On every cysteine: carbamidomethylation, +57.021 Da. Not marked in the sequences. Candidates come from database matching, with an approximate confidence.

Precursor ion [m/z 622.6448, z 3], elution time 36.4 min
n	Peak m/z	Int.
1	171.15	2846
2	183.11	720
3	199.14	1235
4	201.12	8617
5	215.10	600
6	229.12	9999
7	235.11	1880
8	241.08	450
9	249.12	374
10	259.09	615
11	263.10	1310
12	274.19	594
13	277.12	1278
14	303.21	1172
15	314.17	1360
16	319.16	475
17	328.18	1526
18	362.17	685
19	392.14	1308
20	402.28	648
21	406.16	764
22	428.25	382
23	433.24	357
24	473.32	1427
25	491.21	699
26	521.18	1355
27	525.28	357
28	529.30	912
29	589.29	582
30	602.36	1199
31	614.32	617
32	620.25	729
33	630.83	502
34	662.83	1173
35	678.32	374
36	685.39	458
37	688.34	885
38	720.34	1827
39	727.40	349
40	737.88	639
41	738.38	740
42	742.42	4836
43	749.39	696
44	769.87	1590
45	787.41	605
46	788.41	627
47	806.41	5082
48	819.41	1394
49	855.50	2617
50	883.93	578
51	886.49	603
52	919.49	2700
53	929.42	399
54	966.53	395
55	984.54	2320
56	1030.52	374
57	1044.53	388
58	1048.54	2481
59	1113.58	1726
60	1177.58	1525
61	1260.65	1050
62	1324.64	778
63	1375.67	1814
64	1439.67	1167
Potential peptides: {"VEVVDFEELGM[Oxidation]EAVRK": "very strong"}
Modifications: oxidation on M11
Monoisotopic mass: 1864.9241 Da
Bonds covered: 14 of 15
Source protein: Fumarate hydratase class I (Fjoh_0881, A5FLK6)
Location: 496-511
Organism: Flavobacterium johnsoniae
Stretches of unproven order: R15-K16
Fragment assignments: int. VV-CO at 171.15 | int. VV at 199.14 | a2 at 201.12 | int. VD at 215.10 | b2 at 229.12 | int. DF-CO at 235.11 | int. EE-H2O at 241.08 | int. FE-CO at 249.12 | int. EE at 259.09 | int. DF at 263.10 | int. FE at 277.12 | y2 at 303.21 | int. VVD at 314.17 | b3 at 328.18 | int. VDF at 362.17 | int. DFE at 392.14 | y3 at 402.28 | int. FEE at 406.16 | y4 at 473.32 | int. VDFE at 491.21 | int. DFEE at 521.18 | y10++ at 589.29 | y5 at 602.36 | y11-CH4SO++ at 630.83 | y11++ at 662.83 | y6-CH4SO at 685.39 | y12-CH4SO++ at 688.34 | y12++ at 720.34 | y13-CH4SO++ at 737.88 | y13-CH4SO++ isotope at 738.38 | y7-CH4SO at 742.42 | y6 at 749.39 | y13++ at 769.87 | y14-CH4SO++ at 787.41 | y7-H2O at 788.41 | y7 at 806.41 | y14++ at 819.41 | y8-CH4SO at 855.50 | y15++ at 883.93 | y8 at 919.49 | b8-H2O at 929.42 | y9-CH4SO at 984.54 | y9-H2O at 1030.52 | y9 at 1048.54 | y10-CH4SO at 1113.58 | y10 at 1177.58 | y11-CH4SO at 1260.65 | y11 at 1324.64 | y12-CH4SO at 1375.67 | y12 at 1439.67

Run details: Taxon: Flavobacterium johnsoniae UW101. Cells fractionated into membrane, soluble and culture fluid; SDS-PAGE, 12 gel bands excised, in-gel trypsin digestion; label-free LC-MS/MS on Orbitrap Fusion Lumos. The sample: strain: UW101; material: soluble fraction; extract: SDS-PAGE gel bands, trypsin digest. Digested with trypsin. These spectra were measured on Orbitrap Fusion Lumos.